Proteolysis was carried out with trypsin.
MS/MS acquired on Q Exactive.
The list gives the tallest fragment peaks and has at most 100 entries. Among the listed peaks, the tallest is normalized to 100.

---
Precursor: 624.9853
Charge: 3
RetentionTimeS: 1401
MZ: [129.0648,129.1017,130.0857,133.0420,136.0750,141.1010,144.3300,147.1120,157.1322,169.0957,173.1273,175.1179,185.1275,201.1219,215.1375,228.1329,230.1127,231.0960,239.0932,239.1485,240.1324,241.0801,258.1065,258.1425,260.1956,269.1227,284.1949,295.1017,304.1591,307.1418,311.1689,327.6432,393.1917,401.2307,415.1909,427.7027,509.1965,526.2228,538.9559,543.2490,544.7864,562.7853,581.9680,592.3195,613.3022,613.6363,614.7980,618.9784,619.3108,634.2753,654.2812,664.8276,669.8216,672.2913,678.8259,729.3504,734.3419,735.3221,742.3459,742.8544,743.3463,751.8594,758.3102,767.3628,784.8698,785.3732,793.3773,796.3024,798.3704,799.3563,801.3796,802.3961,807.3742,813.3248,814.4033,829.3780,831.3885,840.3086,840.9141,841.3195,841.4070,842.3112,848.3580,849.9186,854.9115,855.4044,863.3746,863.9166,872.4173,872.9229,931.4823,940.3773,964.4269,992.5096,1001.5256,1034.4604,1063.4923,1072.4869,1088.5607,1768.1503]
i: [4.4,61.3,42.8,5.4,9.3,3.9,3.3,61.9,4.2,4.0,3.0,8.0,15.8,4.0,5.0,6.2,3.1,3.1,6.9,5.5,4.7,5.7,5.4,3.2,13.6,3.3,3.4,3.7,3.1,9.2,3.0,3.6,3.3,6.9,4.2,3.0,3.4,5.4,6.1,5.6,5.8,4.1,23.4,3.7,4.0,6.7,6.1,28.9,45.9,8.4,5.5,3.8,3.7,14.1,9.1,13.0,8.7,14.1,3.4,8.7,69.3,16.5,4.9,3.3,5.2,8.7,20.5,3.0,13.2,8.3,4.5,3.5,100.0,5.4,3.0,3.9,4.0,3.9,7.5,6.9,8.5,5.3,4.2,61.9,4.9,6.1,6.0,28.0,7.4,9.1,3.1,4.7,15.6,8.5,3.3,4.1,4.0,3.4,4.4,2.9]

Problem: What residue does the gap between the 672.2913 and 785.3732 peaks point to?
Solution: The residue mass of leucine or isoleucine (L/I) is 113.0841, which matches the gap of 113.0819.

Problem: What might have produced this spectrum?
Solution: EEREQLSAERQEQIK (prob. 0.99)

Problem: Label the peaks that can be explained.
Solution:
- b_13^2+, 807.3742
- b_12^2+, 743.3463
- y_1, 147.1120
- y_1-H2O, 129.1017
- parent-NH3^3+, 619.3108
- y_1-NH3, 130.0857
- parent-H2O^3+, 618.9784
- b_14^2+, 863.9166
- y_14^3+, 581.9680
- b_5, 672.2913
- y_2, 260.1956
- b_13-H2O^2+, 798.3704
- b_11^2+, 678.8259
- b_6, 785.3732
- b_12-H2O^2+, 734.3419
- y_6^2+, 401.2307
- y_13^3+, 538.9559
- b_10^2+, 614.7980
- b_14-NH3^2+, 855.4044
- y_9^2+, 544.7864
- b_2-H2O, 241.0801
- internal EREQ, 543.2490
- b_5-H2O, 654.2812
- internal EQ, 258.1065
- b_4-H2O, 526.2228
- b_14-H2O^2+, 854.9115
- y_9, 1088.5607
- b_3, 415.1909
- internal LS, 201.1219
- b_11-H2O^2+, 669.8216
- y_10-H2O^2+, 592.3195
- b_5-H2O^2+, 327.6432
- b_9, 1072.4869
- b_6-H2O, 767.3628
- b_6^2+, 393.1917
- y_8, 1001.5256
- internal EQ-CO, 230.1127
- a_2, 231.0960
- b_7-H2O^2+, 427.7027
- internal LS-CO, 173.1273